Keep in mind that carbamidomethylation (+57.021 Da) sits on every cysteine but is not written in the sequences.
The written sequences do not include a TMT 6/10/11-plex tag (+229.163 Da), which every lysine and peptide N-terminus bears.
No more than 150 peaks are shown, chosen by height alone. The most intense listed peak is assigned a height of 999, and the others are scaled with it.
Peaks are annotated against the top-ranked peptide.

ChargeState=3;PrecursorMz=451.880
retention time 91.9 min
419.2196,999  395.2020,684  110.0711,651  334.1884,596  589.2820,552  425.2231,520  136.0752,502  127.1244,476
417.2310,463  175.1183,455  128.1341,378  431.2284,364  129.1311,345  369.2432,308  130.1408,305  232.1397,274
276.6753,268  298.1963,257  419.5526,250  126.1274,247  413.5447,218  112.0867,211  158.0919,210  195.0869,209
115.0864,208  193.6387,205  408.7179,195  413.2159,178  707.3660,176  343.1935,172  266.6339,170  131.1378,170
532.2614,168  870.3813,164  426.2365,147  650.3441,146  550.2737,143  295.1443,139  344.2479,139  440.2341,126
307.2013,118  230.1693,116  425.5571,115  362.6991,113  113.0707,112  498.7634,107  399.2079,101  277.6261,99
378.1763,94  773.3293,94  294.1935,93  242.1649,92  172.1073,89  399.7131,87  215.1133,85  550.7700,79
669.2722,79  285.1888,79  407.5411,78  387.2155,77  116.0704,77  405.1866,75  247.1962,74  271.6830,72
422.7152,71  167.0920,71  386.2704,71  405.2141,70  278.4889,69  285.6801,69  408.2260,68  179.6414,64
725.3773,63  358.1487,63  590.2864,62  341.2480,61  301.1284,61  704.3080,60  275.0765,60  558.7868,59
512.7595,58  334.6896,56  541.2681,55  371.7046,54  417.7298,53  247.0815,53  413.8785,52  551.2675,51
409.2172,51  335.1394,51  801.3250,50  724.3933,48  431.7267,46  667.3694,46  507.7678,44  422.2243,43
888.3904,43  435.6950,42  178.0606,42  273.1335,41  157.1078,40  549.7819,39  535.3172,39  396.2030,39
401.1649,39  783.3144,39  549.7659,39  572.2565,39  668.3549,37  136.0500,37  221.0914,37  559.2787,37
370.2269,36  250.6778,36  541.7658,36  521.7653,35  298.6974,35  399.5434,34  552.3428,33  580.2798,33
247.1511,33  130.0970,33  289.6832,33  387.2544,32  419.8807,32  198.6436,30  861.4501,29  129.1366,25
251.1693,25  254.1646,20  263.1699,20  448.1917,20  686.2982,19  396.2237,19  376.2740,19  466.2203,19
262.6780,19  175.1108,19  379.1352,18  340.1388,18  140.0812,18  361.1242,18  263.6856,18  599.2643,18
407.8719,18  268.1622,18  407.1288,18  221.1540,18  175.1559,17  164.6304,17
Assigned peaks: y1 (175.1183); y2 (232.1397); y3 (395.2020); y4 (532.2614); y4(2+) (266.6339); y5 (589.2820); y5(2+) (295.1443); y6 (704.3080); b1 (386.2704); b1(2+) (193.6387); b2(2+) (242.1649); y1-H2O (157.1078); y1-NH3 (158.0919); y2-NH3 (215.1133); y3-NH3 (378.1763); y5-NH3 (572.2565); y6-H2O (686.2982); y7-H3PO4 (773.3293); y8-H3PO4 (870.3813); y8-H3PO4(2+) (435.6950); b3-H3PO4 (552.3428); b3-H3PO4(2+) (276.6753); b4-H3PO4 (667.3694); b4-H3PO4(2+) (334.1884); b5-H3PO4 (724.3933); b5-H3PO4(2+) (362.6991); b6-H3PO4 (861.4501); b6-H3PO4(2+) (431.2284); b7-H3PO4(2+) (512.7595); b8-H3PO4(2+) (541.2681); parent-H3PO4(3+) (419.2196); internal GH-CO (167.0920); internal GH (195.0869); internal YG (221.0914); internal HY-CO (273.1335); internal HY (301.1284); internal GHY (358.1487); H immonium (110.0711); R-NH3 immonium (112.0867); Y immonium (136.0752); tag ion (230.1693); reporter (126.1274); reporter (127.1244); reporter (128.1341); reporter (129.1311); reporter (129.1366); reporter (130.1408); reporter (131.1378); b4-H3PO4(2+)+i (334.6896); y3+i (396.2030); parent-H3PO4(3+)+i (419.5526); b6-H3PO4(2+)+i (431.7267); b8-H3PO4(2+)+i (541.7658); y5+i (590.2864)
Best hit: RPS(ph)DGHYGR, confident
Formula: C51[13C]4H86N18[15N]O19P
Monoisotopic mass: 1352.6190 Da
Bond coverage: 8 of 8
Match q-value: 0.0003
Protein match: Uncharacterized protein (CHLRE_01g009850v5, A0A2K3E5B7)
Protein's organism: Chlamydomonas reinhardtii
Stretches of unproven order: none

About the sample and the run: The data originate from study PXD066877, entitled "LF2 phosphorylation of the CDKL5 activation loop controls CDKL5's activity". The sample originates from Chlamydomonas reinhardtii. Flagella proteins separated by SDS-PAGE, in-gel trypsin digestion, TMT 6-plex labelling, high-pH reversed-phase fractionation (8 fractions) or Fe-NTA phosphopeptide enrichment; nanoLC C18 on Q Exactive Plus or Orbitrap Fusion. The sample: method: TMT 6-plex, Q Exactive Plus. Peptides were generated by digestion with trypsin. Fragmentation used: HCD.